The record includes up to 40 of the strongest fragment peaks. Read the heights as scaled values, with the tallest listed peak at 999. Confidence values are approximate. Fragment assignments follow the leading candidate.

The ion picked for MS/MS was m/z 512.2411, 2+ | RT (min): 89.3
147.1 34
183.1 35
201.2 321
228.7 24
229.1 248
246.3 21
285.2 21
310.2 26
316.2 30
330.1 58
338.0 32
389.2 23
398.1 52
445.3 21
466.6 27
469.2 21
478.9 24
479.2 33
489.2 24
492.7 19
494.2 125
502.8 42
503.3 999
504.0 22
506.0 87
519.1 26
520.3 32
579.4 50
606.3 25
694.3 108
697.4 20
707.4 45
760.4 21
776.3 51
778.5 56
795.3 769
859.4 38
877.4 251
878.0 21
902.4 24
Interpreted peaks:
147.1	y1 +K
246.3	y2 +V
579.4	y4 +WM[+15.9949]
694.3	y5 +D
795.3	y6 +T
229.1	b2 +DL
330.1	b3 +T
445.3	b4 +D
877.4	b7 +WM[+15.9949]V
760.4	b6-H2O
859.4	b7-H2O
201.2	a2
503.3	precursor-H2O²⁺
Best match: DLTDWM[+15.9949]VK (prob. 0.99)
Mods: oxidation on M6
Mass error: -6.5 ppm
Intensity explained: 75%
Cleavages seen: 5 of 7
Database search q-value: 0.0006
Order taken from the database: D1-L2, W5-M6

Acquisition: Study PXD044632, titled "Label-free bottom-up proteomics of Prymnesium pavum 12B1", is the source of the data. The sample analysed here came from Prymnesium parvum. Conditions of this sample: strain: 12B1; material: lyophilized cell pellet; extract: tryptic peptides (urea/SDS lysate). Proteins were subjected to digestion with trypsin. Which instrument and fragmentation? Orbitrap Fusion and CID. Fragment tolerance: 0.5 m/z.